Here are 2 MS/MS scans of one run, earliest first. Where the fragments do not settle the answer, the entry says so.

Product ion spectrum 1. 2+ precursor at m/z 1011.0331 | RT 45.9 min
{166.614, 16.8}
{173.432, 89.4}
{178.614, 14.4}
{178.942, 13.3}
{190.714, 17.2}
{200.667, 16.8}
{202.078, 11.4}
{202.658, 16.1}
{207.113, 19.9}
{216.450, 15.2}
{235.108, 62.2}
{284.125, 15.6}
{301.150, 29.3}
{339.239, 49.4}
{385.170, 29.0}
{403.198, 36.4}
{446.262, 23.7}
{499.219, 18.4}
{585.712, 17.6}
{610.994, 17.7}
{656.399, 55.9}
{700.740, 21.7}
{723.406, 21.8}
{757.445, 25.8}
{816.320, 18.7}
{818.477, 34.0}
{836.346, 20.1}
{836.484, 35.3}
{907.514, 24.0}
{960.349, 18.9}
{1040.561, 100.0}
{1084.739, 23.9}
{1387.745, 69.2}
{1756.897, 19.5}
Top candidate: YAVNSVSFIPADTPLKLAD (90%)
Mods: none | Precursor neutral mass: 2020.052 Da
Fragment ions: 1040.561 (y10), 1387.745 (y13), 235.108 (b2), 656.399 (y6), 339.239 (int(PLK)), 301.150 (int(VNS)), 385.170 (int(PADT)), 757.445 (y7), 446.262 (y4), 207.113 (a2), 284.125 (int(PAD))

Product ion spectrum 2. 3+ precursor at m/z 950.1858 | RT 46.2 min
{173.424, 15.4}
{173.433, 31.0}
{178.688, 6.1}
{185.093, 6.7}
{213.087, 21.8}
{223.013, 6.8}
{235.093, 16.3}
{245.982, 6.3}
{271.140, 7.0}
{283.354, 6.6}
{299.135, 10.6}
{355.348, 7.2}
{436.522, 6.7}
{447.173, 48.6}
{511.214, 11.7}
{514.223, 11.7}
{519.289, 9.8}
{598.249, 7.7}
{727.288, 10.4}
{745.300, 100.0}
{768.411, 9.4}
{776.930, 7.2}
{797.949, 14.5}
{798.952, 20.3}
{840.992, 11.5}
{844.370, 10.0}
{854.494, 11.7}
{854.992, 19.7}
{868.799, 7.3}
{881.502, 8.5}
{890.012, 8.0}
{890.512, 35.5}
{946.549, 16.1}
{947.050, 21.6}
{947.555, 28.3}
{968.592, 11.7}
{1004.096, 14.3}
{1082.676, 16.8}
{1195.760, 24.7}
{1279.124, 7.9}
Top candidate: RITKLDQILLN[Deamidated]GNNIAILVPGGSPDSE (55%); RITKLDQ[Deamidated]ILLNGNNIAILVPGGSPDSE (10%); RITKLDQILLNGNN[Deamidated]IAILVPGGSPDSE (10%); RITKLDQILLNGN[Deamidated]NIAILVPGGSPDSE (10%); anything else (15%)
The fragments leave the site open.
Precursor neutral mass: 2847.536 Da
Fragment ions (best match): 745.300 (y8), 447.173 (y4), 947.555 (b17(2+) M+2), 947.050 (b17(2+) M+1), 854.992 (b15(2+) M+1), 235.093 (y2), 946.549 (b17(2+)), 797.949 (b14(2+)), 968.592 (b8), 854.494 (b15(2+)), 511.214 (int(PGGSPD)), 299.135 (int(PGGS)), 727.288 (y8-H2O), 844.370 (y9), 881.502 (b16-NH3(2+)), 890.012 (b16(2+))

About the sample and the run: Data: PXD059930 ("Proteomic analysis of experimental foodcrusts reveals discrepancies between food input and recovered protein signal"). Foodcrust extracted in 6 M GuHCl, reduced/alkylated (TCEP/CAA), SP3 bead clean-up, trypsin digestion, C18 ZipTip desalting; nanoLC C18 on Orbitrap Fusion, positive mode DDA top12, HCD. Protein digestion was performed with trypsin. For these measurements the instrument was Orbitrap Fusion and fragmentation was done by HCD.